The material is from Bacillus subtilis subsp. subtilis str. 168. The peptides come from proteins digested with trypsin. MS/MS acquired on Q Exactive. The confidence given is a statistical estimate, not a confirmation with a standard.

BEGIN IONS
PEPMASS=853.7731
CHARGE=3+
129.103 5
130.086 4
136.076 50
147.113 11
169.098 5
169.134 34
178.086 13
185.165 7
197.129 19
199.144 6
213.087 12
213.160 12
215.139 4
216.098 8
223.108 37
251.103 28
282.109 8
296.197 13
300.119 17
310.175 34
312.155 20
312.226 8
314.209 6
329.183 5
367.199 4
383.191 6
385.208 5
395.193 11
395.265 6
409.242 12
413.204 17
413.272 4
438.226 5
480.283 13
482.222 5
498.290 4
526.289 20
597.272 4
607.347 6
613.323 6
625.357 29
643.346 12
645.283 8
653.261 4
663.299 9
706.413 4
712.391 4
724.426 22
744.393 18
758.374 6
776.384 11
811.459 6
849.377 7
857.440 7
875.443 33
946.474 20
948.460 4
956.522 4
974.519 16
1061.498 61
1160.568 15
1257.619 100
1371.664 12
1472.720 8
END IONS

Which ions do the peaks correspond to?
147.11 is y(1) | 310.18 is y(2) | 409.24 is y(3) | 480.28 is y(4) | 643.35 is y(5) | 744.39 is y(6) | 946.47 is y(8) | 1061.50 is y(9) | 1160.57 is y(10) | 1257.62 is y(11) | 1371.66 is y(12) | 1472.72 is y(13) | 251.10 is b(2) | 663.30 is b(6) | 776.38 is b(7) | 875.44 is b(8) | 974.52 is b(9) | 129.10 is y(1)-H2O | 130.09 is y(1)-NH3 | 645.28 is b(6)-H2O | 758.37 is b(7)-H2O | 857.44 is b(8)-H2O | 223.11 is a(2) | 169.13 is internal-PV-CO | 185.17 is internal-IV-CO | 197.13 is internal-PV | 199.14 is internal-VV | 213.09 is internal-PD | 213.16 is internal-IV | 215.14 is internal-LT | 216.10 is internal-TN | 282.11 is internal-SPD-H2O | 296.20 is internal-SII-H2O | 300.12 is internal-SPD | 312.16 is internal-PVD | 312.23 is internal-IVV | 314.21 is internal-SII | 329.18 is internal-LTN | 383.19 is internal-PVDA | 413.20 is internal-PDSI | 526.29 is internal-PDSII | 625.36 is internal-PDSIIV | 136.08 is immonium Y

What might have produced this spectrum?
YSPDSIIVVLTNPVDAMTYAVYK
Confidence: 0.99

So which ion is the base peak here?
Ion y(11) is the peak at m/z 1257.619: the last 11 residues (PVDAMTYAVYK), charge 1+.

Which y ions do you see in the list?
y1, y2, y3, y4, y5, y6, y8, y9, y10, y11, y12 and y13.